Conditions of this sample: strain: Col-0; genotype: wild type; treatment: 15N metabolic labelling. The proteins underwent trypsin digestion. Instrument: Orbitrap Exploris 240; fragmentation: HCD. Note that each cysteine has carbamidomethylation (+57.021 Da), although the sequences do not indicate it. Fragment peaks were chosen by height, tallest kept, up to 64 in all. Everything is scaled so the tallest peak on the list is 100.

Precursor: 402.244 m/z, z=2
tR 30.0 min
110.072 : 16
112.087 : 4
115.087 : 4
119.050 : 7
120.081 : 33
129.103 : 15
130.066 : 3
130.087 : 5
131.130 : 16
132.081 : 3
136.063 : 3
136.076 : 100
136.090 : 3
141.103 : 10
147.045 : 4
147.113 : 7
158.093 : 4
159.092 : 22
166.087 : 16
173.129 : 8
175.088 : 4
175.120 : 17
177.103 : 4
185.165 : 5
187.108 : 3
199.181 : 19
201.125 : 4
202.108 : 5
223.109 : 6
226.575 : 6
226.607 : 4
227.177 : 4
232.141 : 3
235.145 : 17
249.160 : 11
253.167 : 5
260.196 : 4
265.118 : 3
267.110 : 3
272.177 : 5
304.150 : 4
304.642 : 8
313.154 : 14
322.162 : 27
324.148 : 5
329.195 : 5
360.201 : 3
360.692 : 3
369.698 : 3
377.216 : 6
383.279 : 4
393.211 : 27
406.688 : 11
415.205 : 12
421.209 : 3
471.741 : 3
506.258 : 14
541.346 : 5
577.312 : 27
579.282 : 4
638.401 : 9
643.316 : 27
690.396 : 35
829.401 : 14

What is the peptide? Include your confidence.
1) ILRPTGF 0.95

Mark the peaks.
166.087 y1, 223.109 y2, 421.209 y4, 577.312 y5, 690.396 y6, 227.177 b2, 383.279 b3, 638.401 b6, 199.181 a2, 112.087 immonium R-NH3, 120.081 immonium F

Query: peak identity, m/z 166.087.
The annotation at m/z 166.087 is y1, which stands for the last residue (F), charge 1+.

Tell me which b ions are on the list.
b2, b3 and b6.

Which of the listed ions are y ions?
y1, y2, y4, y5 and y6.